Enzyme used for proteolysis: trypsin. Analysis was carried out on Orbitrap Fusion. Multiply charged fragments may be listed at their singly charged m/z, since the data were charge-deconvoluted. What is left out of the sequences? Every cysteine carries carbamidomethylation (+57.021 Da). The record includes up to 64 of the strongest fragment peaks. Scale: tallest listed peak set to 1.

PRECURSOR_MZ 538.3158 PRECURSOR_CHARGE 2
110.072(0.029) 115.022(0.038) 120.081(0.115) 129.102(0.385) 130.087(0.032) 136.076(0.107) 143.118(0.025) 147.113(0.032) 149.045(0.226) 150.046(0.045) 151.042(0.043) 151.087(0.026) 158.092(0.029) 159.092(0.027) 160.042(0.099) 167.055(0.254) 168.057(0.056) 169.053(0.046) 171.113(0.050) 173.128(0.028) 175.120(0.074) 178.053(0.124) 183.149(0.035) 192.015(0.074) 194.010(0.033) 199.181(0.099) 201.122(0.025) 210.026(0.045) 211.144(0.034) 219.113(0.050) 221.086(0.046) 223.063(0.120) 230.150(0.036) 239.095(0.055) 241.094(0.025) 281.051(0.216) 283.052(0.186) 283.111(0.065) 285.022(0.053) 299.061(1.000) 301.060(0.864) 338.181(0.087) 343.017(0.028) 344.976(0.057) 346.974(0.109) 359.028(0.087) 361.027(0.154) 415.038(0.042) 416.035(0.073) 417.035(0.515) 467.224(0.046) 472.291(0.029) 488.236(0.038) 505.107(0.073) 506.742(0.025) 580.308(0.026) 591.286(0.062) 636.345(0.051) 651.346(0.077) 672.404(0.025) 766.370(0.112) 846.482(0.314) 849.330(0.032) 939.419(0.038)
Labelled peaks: y1 +R at 175.120, y5 at 636.345, y7 +PL at 846.482, b2 +KT at 230.150, y1-NH3 at 158.092, imm F at 120.081
First choice: KTPLVQFSR (speculative, 30%)